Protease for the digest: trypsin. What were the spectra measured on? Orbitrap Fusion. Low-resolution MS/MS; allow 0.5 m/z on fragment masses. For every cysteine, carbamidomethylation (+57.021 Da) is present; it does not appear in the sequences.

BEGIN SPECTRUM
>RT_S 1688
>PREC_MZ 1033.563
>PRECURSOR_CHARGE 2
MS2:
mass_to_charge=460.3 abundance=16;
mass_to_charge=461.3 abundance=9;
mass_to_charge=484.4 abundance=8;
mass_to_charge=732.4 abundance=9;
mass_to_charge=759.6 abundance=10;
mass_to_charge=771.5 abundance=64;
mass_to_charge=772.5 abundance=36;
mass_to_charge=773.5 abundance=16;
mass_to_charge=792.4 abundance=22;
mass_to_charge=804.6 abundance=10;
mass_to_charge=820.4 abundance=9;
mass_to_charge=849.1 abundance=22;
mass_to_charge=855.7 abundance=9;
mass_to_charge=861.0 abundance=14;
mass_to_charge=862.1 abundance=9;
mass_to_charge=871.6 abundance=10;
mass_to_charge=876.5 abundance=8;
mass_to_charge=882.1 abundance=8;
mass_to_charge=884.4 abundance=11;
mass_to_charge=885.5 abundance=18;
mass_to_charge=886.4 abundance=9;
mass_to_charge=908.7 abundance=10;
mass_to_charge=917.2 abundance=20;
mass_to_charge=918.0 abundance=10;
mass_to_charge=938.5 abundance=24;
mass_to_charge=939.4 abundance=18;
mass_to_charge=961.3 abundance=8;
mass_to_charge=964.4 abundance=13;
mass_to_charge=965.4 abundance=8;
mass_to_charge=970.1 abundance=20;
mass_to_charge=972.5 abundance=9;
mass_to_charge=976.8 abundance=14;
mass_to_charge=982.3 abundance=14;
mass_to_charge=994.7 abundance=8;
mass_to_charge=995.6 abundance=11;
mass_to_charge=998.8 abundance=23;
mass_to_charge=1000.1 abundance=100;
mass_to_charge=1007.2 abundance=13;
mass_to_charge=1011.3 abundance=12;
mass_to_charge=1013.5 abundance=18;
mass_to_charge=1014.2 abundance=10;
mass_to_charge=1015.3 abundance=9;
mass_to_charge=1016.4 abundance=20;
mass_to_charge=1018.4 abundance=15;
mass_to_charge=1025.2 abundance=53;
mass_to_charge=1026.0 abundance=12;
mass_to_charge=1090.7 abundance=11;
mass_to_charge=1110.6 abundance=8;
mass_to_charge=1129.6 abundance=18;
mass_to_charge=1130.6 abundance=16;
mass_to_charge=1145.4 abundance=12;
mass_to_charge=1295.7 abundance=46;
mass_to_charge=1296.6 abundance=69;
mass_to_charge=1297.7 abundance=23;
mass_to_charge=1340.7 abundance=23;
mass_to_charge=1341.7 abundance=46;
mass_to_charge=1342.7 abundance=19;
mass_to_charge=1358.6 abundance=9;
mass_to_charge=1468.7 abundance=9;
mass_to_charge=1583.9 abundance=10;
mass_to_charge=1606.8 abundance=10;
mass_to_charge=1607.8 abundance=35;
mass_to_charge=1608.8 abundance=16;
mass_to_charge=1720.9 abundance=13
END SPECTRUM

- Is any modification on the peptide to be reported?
  No modification to report.

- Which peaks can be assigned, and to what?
  460.3 (y4), 771.5 (y7), 772.5 (y7+i), 886.4 (y8), 917.2 (b17(2+)), 938.5 (b9), 939.4 (b9+i), 1110.6 (y10-H2O), 1295.7 (b12), 1340.7 (y12), 1468.7 (y13), 1606.8 (b15)

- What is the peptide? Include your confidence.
  DAIALNKPDKNDPVDILSK, probability 99%

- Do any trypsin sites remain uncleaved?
  Number missed: 1, directly after K10.

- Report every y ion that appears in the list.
  y4, y7, y8, y12 and y13.

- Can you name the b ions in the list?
  b9, b12, b15 and b17.